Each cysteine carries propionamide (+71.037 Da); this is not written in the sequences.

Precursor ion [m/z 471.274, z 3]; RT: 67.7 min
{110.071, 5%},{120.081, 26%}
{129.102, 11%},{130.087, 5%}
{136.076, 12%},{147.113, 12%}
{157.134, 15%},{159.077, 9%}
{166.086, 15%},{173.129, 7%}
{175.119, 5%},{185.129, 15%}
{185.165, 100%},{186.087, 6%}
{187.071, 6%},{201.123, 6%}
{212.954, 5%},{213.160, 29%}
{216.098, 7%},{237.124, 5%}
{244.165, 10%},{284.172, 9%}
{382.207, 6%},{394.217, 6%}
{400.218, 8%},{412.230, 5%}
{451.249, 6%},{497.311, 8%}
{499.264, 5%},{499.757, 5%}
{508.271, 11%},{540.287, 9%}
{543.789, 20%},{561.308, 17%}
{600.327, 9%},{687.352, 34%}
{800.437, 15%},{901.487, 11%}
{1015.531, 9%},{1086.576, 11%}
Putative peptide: LVIANTLFQQHK
ID confidence: 0.99
Not ruled out: nothing close
Modified residues: none
Explained intensity: 79%
Bond coverage: 10 of 11
Order not fixed by the main ion series: L1-V2
Fragment annotation:
- 110.071: imm H
- 120.081: imm F
- 129.102: y1-H2O
- 130.087: y1-NH3
- 147.113: y1
- 157.134: internal IA-CO
- 185.129: internal IA
- 185.165: a2
- 186.087: internal AN
- 213.160: b2
- 216.098: internal NT
- 284.172: y2
- 394.217: y3-H2O
- 400.218: internal IANT
- 412.230: y3
- 451.249: y7++
- 499.264: y8-H2O++
- 499.757: y8-NH3++
- 508.271: y8++
- 540.287: y4
- 543.789: y9++
- 600.327: y10++
- 687.352: y5
- 800.437: y6
- 901.487: y7
- 1015.531: y8
- 1086.576: y9

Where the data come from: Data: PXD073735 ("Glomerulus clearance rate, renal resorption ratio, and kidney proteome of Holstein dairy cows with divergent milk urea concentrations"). organism=Bos taurus. The sample: strain: German Holstein; material: kidney cortex and medulla; medium: total mixed ration, 15% crude protein. Proteolytic enzyme: trypsin. Instrument = Q Exactive HF.